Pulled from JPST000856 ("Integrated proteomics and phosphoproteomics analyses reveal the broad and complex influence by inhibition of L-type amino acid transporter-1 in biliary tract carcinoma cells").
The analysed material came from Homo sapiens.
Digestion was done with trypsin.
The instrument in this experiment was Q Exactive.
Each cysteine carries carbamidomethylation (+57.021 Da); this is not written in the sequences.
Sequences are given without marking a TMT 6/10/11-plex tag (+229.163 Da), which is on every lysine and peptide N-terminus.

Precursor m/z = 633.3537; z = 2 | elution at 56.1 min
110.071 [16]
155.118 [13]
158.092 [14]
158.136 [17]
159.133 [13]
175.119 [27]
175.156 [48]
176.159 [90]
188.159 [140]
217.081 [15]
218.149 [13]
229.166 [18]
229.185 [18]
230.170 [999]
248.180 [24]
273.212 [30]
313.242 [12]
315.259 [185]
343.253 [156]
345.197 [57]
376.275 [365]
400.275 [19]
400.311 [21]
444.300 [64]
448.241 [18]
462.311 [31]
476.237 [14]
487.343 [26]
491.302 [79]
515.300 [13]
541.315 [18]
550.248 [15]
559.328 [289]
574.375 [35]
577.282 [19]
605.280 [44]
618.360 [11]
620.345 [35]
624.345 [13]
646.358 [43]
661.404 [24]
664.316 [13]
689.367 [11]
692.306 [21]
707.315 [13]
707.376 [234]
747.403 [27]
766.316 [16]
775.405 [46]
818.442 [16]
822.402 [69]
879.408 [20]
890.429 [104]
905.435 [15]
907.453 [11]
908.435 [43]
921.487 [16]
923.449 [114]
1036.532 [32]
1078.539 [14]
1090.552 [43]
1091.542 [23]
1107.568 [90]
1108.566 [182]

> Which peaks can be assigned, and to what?
376.28 y1 | 491.30 y2 | 620.35 y3 | 707.38 y4 | 822.40 y5 | 923.45 y6 | 343.25 b1 | 444.30 b2 | 559.33 b3 | 646.36 b4 | 775.41 b5 | 890.43 b6 | 689.37 y4-H2O | 905.44 y6-H2O | 541.32 b3-H2O | 315.26 a1 | 618.36 a4 | 747.40 a5 | 624.35 parent-H2O++ | 217.08 int. TD | 230.17 tag ion

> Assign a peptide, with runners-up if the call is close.
ITDSEDK, probability 99%

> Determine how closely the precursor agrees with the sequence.
The mass error is +1.0 ppm, as the calculated m/z is 633.3531.

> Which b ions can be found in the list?
b1, b2, b3, b4, b5 and b6.

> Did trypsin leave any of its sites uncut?
The peptide contains none.